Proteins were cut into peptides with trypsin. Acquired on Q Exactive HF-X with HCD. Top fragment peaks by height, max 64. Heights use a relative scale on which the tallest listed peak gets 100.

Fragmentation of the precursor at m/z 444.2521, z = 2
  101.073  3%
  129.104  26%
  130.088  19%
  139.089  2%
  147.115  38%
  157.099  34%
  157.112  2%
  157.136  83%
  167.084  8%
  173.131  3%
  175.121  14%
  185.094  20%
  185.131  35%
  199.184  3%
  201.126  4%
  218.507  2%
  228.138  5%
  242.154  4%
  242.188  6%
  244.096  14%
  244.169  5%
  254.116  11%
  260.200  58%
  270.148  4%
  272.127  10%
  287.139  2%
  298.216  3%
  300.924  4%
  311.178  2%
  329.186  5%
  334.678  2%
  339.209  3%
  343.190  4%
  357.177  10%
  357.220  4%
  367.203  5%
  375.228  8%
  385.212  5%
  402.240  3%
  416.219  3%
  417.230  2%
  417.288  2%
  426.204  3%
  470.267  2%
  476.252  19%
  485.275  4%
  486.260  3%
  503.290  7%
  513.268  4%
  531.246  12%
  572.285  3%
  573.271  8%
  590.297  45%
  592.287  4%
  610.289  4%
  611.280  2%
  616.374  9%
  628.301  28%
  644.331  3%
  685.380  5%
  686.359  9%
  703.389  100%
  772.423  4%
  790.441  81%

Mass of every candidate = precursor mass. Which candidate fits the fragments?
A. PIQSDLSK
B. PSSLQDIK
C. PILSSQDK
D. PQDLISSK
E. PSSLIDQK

The answer is B. Matched ions (b and y): 3 for A, 11 for B, 2 for C, 2 for D and 8 for E.

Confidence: 99%
Assigned peaks:
| m/z | ion |
|---|---|
| 147.115 | y1 |
| 260.200 | y2 |
| 375.228 | y3 |
| 503.290 | y4 |
| 616.374 | y5 |
| 790.441 | y7 |
| 185.094 | b2 |
| 272.127 | b3 |
| 385.212 | b4 |
| 513.268 | b5 |
| 628.301 | b6 |
| 129.104 | y1-18 |
| 130.088 | y1-17 |
| 242.188 | y2-18 |
| 357.220 | y3-18 |
| 485.275 | y4-18 |
| 486.260 | y4-17 |
| 772.423 | y7-18 |
| 167.084 | b2-18 |
| 254.116 | b3-18 |
| 367.203 | b4-18 |
| 610.289 | b6-18 |
| 611.280 | b6-17 |
| 157.099 | a2 |
| 173.131 | internal SL-28 |
| 201.126 | internal SL |
| 242.154 | internal LQ |
| 244.096 | internal QD |
| 329.186 | internal SLQ |
| 416.219 | internal SSLQ |
| 470.267 | internal LQDI |
| 101.073 | imm(Q) |